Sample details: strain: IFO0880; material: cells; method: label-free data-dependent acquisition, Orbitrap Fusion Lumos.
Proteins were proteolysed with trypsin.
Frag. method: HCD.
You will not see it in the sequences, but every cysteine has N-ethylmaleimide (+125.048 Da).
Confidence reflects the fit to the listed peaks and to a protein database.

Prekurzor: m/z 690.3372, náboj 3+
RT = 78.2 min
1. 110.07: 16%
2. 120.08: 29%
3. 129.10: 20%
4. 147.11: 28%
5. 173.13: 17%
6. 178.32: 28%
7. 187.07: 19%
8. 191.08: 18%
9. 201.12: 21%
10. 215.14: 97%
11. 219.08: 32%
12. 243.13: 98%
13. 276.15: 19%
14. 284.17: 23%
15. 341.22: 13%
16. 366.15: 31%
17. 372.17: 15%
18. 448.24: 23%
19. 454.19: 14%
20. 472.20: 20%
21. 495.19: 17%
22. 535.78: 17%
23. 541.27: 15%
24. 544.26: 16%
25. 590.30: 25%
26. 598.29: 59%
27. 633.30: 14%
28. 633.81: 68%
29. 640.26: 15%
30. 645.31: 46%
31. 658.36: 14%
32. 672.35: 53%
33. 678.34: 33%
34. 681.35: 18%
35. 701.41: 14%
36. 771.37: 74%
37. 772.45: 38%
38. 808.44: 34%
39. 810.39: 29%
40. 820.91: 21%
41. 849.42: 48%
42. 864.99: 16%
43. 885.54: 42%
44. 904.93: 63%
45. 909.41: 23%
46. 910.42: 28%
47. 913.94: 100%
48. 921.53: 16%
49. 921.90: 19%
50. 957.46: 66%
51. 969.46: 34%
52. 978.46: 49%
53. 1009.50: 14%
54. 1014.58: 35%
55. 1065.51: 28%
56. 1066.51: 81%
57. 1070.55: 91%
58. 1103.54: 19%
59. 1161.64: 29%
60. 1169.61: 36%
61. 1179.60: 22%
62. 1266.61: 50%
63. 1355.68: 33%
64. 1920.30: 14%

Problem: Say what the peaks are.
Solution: immonium H at 110.07; immonium F at 120.08; y1-H2O at 129.10; y1 at 147.11; int(EG) at 187.07; a2 at 215.14; b2 at 243.13; y2 at 284.17; b3 at 372.17; y8^2 at 535.78; y11^2 at 678.34; y13^2 at 771.37; y6 at 810.39; y14^2 at 820.91; y15^2 at 849.42; y16-H2O^2 at 904.93; y16^2 at 913.94; y7 at 957.46; y17-H2O^2 at 969.46; y17^2 at 978.46; y8 at 1070.55; y9 at 1169.61; y11 at 1355.68

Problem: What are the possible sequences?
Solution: {"IEEGVGEGEVLFHEM[+15.9949]IHK": 0.99}

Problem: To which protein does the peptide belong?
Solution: Brix domain-domain containing protein (AAT19DRAFT_13673, A0A2T0AC85, Rhodotorula toruloides), residues 393 to 410 (not unique: other genes encoding it, 1).

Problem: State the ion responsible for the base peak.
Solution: The ion y16^2 gives the peak at m/z 913.94; it corresponds to the last 16 residues (EGVGEGEVLFHEMIHK), charge 2+.

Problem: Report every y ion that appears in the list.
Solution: y1, y2, y6, y7, y8, y9, y11, y13, y14, y15, y16 and y17.

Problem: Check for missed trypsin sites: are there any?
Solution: It has none.